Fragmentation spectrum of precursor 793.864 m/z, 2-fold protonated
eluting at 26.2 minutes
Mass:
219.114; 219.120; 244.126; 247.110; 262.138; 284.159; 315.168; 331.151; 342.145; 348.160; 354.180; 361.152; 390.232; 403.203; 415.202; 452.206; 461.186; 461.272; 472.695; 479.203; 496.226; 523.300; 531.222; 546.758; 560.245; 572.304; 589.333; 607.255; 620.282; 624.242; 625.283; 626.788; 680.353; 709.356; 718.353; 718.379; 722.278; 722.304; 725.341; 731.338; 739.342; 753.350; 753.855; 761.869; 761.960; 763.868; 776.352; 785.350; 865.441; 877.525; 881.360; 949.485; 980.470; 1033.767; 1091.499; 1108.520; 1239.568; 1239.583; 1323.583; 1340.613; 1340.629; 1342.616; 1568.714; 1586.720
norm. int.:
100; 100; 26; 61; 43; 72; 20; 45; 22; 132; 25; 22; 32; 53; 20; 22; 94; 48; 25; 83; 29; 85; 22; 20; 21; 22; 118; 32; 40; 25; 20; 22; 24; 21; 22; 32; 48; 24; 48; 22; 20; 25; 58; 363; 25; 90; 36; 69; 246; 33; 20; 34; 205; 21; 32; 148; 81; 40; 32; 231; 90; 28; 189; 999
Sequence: M(+15.99)VTMQDFEQAKDK - firm
PTMs: oxidation on M1; Calculated monoisotopic mass: 1585.7116 Da; Share of listed intensity explained: 64%; Protein's organism: Caulobacter vibrioides; Residues whose order the peaks leave open: M1-V2, D12-K13
Peaks accounted for: y2 = 262.138; y3 = 390.232; y4 = 461.272; y5 = 589.333; y6 = 718.379; y7 = 865.441; y8 = 980.470; y9 = 1108.520; y10 = 1239.568; y10^2 = 620.282; y11 = 1340.613; b2 = 247.110; b3 = 348.160; b4 = 479.203; b5 = 607.255; b6 = 722.278; y2-H2O = 244.126; y5-NH3 = 572.304; y9-NH3 = 1091.499; y11-NH3 = 1323.583; b3-CH4SO = 284.159; b4-CH4SO = 415.202; b4-H2O = 461.186; a2 = 219.114; precursor-NH3^2 = 785.350; precursor = 1586.720; int(AKD) = 315.168; int(TMQ) = 361.152

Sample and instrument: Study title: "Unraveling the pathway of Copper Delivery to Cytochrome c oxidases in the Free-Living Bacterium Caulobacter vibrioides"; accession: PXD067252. The sample is from Caulobacter vibrioides NA1000. The sample: strain: NA1000; material: whole cells. The proteins had been digested by trypsin. The data come from timsTOF Pro.